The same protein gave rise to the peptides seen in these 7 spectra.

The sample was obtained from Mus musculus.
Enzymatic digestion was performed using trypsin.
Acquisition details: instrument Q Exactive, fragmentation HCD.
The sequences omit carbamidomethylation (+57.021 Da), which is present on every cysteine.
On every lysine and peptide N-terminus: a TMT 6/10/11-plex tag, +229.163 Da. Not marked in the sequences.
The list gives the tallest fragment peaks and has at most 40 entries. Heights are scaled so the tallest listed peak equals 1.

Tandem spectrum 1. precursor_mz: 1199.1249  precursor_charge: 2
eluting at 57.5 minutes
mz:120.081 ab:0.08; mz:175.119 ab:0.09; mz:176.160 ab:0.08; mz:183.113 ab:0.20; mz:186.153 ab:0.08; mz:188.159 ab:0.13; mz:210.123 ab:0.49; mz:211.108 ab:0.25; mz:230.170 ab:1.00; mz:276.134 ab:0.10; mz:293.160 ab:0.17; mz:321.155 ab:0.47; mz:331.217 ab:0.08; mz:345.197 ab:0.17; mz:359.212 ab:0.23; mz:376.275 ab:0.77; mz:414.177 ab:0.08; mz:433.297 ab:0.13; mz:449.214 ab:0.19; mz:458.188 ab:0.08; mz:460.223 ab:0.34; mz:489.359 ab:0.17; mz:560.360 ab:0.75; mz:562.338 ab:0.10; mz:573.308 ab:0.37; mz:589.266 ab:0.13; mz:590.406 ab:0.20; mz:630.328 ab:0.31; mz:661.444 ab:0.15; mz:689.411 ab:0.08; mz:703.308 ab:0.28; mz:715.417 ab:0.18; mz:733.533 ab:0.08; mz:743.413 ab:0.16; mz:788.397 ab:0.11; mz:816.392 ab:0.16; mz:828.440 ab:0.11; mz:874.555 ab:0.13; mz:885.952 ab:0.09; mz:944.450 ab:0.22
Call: DDENLQMSFVDNVATLK (confidence 99%)
Interpreted peaks: 120.08 = imm(F), 230.17 = cleaved tag, 345.20 = b1, 376.28 = y1, 460.22 = b2, 489.36 = y2, 589.27 = b3, 590.41 = y3, 661.44 = y4, 703.31 = b4, 788.40 = a5, 816.39 = b5, 874.56 = y6, 944.45 = b6

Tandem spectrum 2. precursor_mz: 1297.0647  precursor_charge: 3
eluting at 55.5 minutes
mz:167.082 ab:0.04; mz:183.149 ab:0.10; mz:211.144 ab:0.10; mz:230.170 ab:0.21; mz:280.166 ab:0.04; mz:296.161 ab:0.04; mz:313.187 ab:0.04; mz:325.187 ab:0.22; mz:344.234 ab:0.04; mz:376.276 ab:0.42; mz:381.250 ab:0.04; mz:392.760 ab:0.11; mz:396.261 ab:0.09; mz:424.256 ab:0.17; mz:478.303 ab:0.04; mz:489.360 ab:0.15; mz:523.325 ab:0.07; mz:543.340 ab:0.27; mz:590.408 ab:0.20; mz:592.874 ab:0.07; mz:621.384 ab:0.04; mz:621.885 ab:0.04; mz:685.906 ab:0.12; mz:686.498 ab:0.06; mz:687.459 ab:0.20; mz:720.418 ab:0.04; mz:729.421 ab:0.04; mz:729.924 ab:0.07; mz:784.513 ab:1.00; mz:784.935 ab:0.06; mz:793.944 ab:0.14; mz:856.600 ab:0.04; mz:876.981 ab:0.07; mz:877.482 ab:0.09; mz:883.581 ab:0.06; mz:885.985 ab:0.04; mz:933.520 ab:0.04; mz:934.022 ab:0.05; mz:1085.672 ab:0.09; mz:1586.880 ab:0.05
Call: VKAVNDVGESEPSLPLNVVIQDDEVPPTIK (confidence 99%)
Interpreted peaks: 183.15 = internal LP-CO, 211.14 = internal LP, 230.17 = cleaved tag, 296.16 = internal PPT, 313.19 = internal NVV, 325.19 = internal PLN, 344.23 = y4^2+, 376.28 = y1, 392.76 = y5^2+, 424.26 = internal PLNV, 489.36 = y2, 523.33 = internal PLNVV, 543.34 = b6^2+, 590.41 = y3, 592.87 = b7^2+, 621.38 = b8^2+, 621.89 = b8^2+ M+1, 685.91 = b9^2+, 686.50 = b2, 687.46 = y4, 720.42 = b10-H2O^2+, 729.42 = b10^2+, 729.92 = b10^2+ M+1, 784.51 = y5, 784.94 = b11-H2O^2+, 793.94 = b11^2+, 856.60 = b4, 876.98 = b13-H2O^2+, 877.48 = b13-H2O^2+ M+1, 883.58 = y6, 885.99 = b13^2+, 933.52 = b14-H2O^2+, 934.02 = b14-NH3^2+, 1085.67 = b6, 1586.88 = b11

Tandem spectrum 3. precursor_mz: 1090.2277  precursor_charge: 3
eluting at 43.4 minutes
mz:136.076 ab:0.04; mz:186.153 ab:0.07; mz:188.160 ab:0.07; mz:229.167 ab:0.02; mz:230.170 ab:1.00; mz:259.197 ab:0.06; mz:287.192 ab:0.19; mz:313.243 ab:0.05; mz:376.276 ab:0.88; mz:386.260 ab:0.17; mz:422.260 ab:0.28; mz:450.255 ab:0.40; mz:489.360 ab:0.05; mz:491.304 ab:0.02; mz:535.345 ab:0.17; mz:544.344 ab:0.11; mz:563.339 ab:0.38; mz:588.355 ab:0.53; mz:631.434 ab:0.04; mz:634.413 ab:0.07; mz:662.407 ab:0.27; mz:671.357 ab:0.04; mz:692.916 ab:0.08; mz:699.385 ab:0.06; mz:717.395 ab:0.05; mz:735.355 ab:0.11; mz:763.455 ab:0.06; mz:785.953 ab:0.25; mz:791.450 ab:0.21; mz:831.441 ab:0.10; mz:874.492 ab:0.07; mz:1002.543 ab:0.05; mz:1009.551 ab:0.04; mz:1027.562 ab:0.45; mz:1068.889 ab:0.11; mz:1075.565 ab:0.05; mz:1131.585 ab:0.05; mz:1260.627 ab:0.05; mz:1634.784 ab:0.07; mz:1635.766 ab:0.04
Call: GYIVEM(ox)QEEGTTDWKPVNEPDK (confidence 99%)
Interpreted peaks: 136.08 = imm(Y), 230.17 = cleaved tag, 259.20 = a1, 287.19 = b1, 376.28 = y1, 422.26 = a2, 450.26 = b2, 491.30 = y2, 535.35 = a3, 544.34 = internal WK, 563.34 = b3, 588.36 = y3, 634.41 = a4, 662.41 = b4, 692.92 = y8^2+, 699.39 = y4-H2O, 717.40 = y4, 763.46 = a5, 785.95 = y9^2+, 791.45 = b5, 831.44 = y5, 874.49 = b6-CH4SO, 1002.54 = b7-CH4SO, 1009.55 = y7-H2O, 1027.56 = y7, 1068.89 = p-CH4SO^3+, 1131.59 = b8-CH4SO, 1260.63 = b9-CH4SO, 1634.78 = b13-CH4SO

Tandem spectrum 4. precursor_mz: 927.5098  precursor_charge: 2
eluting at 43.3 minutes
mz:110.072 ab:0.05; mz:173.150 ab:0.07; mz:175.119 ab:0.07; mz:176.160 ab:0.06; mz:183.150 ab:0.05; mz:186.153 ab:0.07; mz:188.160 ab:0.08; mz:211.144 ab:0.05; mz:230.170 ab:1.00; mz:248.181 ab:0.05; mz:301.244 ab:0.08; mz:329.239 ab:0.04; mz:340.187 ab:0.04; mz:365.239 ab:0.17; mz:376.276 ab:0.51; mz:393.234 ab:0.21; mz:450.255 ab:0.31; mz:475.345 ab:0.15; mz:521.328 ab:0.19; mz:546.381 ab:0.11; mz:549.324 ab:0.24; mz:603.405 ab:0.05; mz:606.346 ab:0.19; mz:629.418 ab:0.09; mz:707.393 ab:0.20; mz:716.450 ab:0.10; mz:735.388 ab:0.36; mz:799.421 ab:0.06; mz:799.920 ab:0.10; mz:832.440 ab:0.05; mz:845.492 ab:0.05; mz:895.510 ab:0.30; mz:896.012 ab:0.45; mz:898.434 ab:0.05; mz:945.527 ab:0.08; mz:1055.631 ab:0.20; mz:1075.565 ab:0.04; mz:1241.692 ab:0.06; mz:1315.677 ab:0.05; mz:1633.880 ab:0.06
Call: YGVGEPLESM(ox)AVK (confidence 99%)
Interpreted peaks: 183.15 = internal PL-CO, 211.14 = internal PL, 230.17 = cleaved tag, 340.19 = internal EPL, 365.24 = a1, 376.28 = y1, 393.23 = b1, 450.26 = b2, 475.35 = y2, 521.33 = a3, 546.38 = y3, 549.32 = b3, 606.35 = b4, 629.42 = y4-CH4SO, 707.39 = a5, 716.45 = y5-CH4SO, 735.39 = b5, 832.44 = b6, 845.49 = y6-CH4SO, 895.51 = p-CH4SO^2+, 896.01 = p-CH4SO^2+ M+1, 945.53 = b7, 1055.63 = y8-CH4SO, 1241.69 = y10-CH4SO, 1315.68 = b11-CH4SO

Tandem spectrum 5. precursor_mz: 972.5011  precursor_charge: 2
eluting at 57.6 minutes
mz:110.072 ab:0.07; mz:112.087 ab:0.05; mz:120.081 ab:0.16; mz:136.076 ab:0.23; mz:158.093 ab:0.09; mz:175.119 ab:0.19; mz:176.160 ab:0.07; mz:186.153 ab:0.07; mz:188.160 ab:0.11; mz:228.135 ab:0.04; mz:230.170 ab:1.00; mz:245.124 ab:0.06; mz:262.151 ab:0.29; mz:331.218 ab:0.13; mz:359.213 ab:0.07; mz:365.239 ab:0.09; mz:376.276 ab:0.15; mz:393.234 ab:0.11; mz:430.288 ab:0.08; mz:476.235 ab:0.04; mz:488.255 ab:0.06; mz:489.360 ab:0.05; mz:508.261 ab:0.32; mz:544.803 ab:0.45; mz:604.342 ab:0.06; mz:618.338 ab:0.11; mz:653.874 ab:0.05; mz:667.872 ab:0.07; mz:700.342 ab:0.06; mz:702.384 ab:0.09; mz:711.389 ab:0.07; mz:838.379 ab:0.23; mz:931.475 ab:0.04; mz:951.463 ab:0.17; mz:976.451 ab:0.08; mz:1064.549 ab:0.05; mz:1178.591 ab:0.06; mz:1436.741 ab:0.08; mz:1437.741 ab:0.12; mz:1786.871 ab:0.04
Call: YDGGSEIINYVLESR (confidence 99%)
Interpreted peaks: 112.09 = imm(R-NH3), 136.08 = imm(Y), 158.09 = y1-NH3, 175.12 = y1, 228.14 = internal IN, 230.17 = cleaved tag, 245.12 = y2-NH3, 262.15 = y2, 365.24 = a1, 393.23 = b1, 508.26 = b2, 544.80 = y9-H2O^2+, 618.34 = y10^2+, 838.38 = b6, 951.46 = b7, 1064.55 = b8, 1178.59 = b9, 1436.74 = y13, 1437.74 = y13 M+1

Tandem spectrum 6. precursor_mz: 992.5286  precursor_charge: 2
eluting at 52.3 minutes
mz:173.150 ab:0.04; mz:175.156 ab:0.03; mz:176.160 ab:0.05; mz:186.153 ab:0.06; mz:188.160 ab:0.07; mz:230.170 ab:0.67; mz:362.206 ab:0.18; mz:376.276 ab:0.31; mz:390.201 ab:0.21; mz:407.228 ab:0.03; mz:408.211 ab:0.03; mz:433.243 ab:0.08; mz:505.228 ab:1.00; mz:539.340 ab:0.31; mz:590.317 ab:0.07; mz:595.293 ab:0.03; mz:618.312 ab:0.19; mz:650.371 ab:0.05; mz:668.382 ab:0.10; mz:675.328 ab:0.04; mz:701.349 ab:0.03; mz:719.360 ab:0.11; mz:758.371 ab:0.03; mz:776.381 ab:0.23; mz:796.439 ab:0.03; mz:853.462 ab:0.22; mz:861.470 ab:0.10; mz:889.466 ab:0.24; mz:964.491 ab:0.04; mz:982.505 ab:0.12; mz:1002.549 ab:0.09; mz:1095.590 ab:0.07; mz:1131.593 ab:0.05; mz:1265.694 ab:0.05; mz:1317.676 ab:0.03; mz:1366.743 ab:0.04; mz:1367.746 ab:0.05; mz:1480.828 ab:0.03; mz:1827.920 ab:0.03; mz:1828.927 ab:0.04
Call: CDITGLIEGQEYK (confidence 99%)
Interpreted peaks: 230.17 = cleaved tag, 362.21 = a1, 376.28 = y1, 390.20 = b1, 505.23 = b2, 539.34 = y2, 590.32 = a3, 618.31 = b3, 650.37 = y3-H2O, 668.38 = y3, 701.35 = b4-H2O, 719.36 = b4, 758.37 = b5-H2O, 776.38 = b5, 796.44 = y4, 853.46 = y5, 861.47 = a6, 889.47 = b6, 964.49 = y6-H2O, 982.51 = y6, 1002.55 = b7, 1095.59 = y7, 1131.59 = b8, 1265.69 = y9, 1366.74 = y10, 1367.75 = y10 M+1

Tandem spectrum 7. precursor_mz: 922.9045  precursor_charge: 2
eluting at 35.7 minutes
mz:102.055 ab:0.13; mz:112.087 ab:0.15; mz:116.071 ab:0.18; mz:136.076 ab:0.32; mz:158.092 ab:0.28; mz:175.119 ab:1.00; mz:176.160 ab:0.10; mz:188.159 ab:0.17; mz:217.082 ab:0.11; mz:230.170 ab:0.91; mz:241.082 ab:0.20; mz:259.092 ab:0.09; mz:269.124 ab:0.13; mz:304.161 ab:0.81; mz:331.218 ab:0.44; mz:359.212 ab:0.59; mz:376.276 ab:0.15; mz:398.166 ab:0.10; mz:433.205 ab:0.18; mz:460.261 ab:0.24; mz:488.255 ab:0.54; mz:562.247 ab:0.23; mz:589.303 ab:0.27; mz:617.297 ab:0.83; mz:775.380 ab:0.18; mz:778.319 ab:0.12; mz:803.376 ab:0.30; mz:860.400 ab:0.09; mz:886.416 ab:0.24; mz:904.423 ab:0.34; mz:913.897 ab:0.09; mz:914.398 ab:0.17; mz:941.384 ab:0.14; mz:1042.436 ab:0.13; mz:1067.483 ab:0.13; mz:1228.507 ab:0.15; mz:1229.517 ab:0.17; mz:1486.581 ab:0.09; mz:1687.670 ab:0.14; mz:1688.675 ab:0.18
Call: EEEWTYSEEEER (confidence 99%)
Interpreted peaks: 102.06 = imm(E), 112.09 = imm(R-NH3), 136.08 = imm(Y), 158.09 = y1-NH3, 175.12 = y1, 217.08 = internal SE, 230.17 = cleaved tag, 241.08 = internal EE-H2O, 259.09 = internal EE, 304.16 = y2, 331.22 = a1, 359.21 = b1, 433.21 = y3, 460.26 = a2, 488.26 = b2, 562.25 = y4, 589.30 = a3, 617.30 = b3, 775.38 = a4, 778.32 = y6, 803.38 = b4, 886.42 = b5-H2O, 904.42 = b5, 913.90 = p-H2O^2+, 914.40 = p-NH3^2+, 941.38 = y7, 1042.44 = y8, 1067.48 = b6, 1228.51 = y9, 1229.52 = y9 M+1

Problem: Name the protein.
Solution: Titin (Ttn, A2ASS6).